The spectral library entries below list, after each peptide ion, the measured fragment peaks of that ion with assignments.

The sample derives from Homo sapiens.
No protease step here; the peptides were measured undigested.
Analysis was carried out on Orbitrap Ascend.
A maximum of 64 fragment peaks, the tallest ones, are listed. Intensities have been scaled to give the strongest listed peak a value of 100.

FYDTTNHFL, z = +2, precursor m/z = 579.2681
110.071 25 Imm-H
120.081 98 Imm-F
129.102 5
136.076 91 Imm-Y
165.055 7
166.087 8
182.081 15
188.071 9
189.087 6 int DT-CO
201.123 4
216.098 5 int TN
217.082 5 int DT
229.155 9
243.134 6
267.134 4
269.113 4
269.161 11
273.134 9
283.144 100 a2
285.135 5 int HF
301.129 12
311.140 9 b2
340.198 6
348.080 4
355.071 7
363.166 4
416.230 15 y3
426.166 7 b3
454.206 4 int TTNH
530.273 5 y4
541.234 12
569.233 26
569.777 5
601.272 5
631.318 8 y5
688.305 5
713.130 10
716.299 26
732.296 4
732.369 23 y6
744.399 4
776.372 8
798.383 4
812.360 5
829.384 15 y7-H2O
830.371 19 y7-NH3
847.395 90 y7
847.485 4
857.489 15
876.438 7
879.359 4 b7
889.451 13
890.428 9
896.448 5
929.475 8
941.441 5
950.462 10
976.464 5
992.455 7 y8-H2O
993.483 17
1010.461 35 y8
1020.554 7
1058.437 4
1113.523 14
Estimated probability: 99%